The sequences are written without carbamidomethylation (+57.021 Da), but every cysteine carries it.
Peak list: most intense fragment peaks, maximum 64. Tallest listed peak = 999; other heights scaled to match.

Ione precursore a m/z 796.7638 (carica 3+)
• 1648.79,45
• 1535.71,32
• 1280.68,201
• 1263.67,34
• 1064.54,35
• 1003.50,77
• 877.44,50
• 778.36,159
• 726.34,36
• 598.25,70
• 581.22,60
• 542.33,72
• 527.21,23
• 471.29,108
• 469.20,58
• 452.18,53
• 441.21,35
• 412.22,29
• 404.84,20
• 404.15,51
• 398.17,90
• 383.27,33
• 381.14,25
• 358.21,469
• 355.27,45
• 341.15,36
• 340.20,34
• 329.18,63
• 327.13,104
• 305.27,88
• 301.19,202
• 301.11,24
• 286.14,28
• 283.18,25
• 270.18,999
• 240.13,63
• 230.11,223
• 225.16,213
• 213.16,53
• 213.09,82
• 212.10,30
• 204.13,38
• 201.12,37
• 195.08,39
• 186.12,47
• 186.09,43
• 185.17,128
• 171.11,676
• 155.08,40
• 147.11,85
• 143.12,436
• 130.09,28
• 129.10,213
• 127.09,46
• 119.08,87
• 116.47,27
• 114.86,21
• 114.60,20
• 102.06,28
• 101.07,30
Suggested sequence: GIVIPDNAAEKPDQGEVLAIGPGK - 90%
Modified residues: none; Molecular formula: C105H174N28O35; Mass error: -0.0 ppm; Backbone bonds with an ion: 10 of 23; Source protein: Co-chaperonin GroES (groES, Q0KDR8); Precursor neutral mass: 2387.270 Da; Specificity: one end was not made by the enzyme; Order not shown by the fragments: G1-I2, P5-K11, P12-L18
Ions assigned: 147.11: y1; 204.13: y2; 301.19: y3; 358.21: y4; 471.29: y5; 542.33: y6; 1280.68: y13; 171.11: b2; 270.18: b3; 383.27: b4; 129.10: y1-H2O; 130.09: y1-NH3; 186.12: y2-H2O; 283.18: y3-H2O; 340.20: y4-H2O; 1263.67: y13-NH3; 143.12: a2; 355.27: a4; 127.09: int. GP-CO; 155.08: int. GP; 185.17: int. IV-CO; 186.09: int. NA; 212.10: int. GPG; 213.09: int. PD; 213.16: int. IV; 286.14: int. GEV; 301.11: int. DNA; 327.13: int. PDN; 329.18: int. AEK; 341.15: int. PDQ; 398.17: int. PDNA; 469.20: int. PDNAA; 527.21: int. PDQGE; 598.25: int. PDNAAE; 101.07: Q immonium; 102.06: E immonium

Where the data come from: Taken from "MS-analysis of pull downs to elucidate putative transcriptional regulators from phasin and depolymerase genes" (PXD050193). Species sampled: Cupriavidus necator H16. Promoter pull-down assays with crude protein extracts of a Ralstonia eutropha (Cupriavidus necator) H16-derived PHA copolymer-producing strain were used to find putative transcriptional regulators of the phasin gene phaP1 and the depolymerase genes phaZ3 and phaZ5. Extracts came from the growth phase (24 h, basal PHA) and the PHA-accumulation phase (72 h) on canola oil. Sample conditions: strain: Re2058/pCB113 (derived from H16); material: promoter pull-down eluate from crude protein extract; medium: mineral salts medium with canola oil and urea; treatment: promoter DNA pull-down. The peptides come from proteins digested with trypsin. The instrument used was Q Exactive HF. Peaks come from MaxQuant's processed lists, in which most multiply charged fragments are given as 1+.